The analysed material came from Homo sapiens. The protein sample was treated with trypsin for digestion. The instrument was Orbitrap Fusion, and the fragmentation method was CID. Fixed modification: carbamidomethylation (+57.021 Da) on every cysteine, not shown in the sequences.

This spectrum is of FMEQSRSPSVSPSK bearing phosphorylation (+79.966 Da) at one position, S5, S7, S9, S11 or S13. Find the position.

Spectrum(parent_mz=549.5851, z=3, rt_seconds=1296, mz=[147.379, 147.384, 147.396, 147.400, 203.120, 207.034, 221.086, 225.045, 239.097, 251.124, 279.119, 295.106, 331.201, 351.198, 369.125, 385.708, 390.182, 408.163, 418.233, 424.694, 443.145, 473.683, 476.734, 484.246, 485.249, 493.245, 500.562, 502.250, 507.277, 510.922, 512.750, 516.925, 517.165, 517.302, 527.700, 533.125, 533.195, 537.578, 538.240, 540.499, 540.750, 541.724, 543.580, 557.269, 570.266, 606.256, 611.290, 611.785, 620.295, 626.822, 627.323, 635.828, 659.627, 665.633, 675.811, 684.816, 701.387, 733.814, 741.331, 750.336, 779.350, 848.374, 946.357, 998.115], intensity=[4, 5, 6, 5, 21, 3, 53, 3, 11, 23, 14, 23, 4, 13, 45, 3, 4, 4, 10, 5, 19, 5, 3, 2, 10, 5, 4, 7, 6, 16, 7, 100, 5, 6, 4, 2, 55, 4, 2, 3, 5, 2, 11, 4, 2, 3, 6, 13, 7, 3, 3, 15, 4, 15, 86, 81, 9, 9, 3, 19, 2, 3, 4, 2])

S7 fits b6++ at 390.182, y9++ at 512.750 and b6 at 779.350; the alternative, S5, fails to. Fits S7, not S9: y7++ at 351.198, b7++ at 473.683 and y7 at 701.387. The evidence from y7++ at 351.198, y4 at 418.233 and y7 at 701.387 fits S7 and not S11. The site is S7: FMEQSRS[Phospho]PSVSPSK.

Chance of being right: 0.98
Ion assignments:
251.124 → a2
279.119 → b2
331.201 → y3
351.198 → y7++
385.708 → y8-H3PO4++
390.182 → b6++
408.163 → b3
418.233 → y4
424.694 → b7-H3PO4++
473.683 → b7++
500.562 → y13+++
507.277 → y10-H3PO4++
512.750 → y9++
516.925 → prec-H3PO4+++
517.302 → y5
543.580 → prec-H2O+++
606.256 → b10-H2O++
611.290 → y11-H2O++
611.785 → y11-NH3++
620.295 → y11++
635.828 → y12-H3PO4++
675.811 → y12-H2O++
684.816 → y12++
701.387 → y7
741.331 → y13-H2O++
750.336 → y13++
779.350 → b6
848.374 → b7-H3PO4
946.357 → b7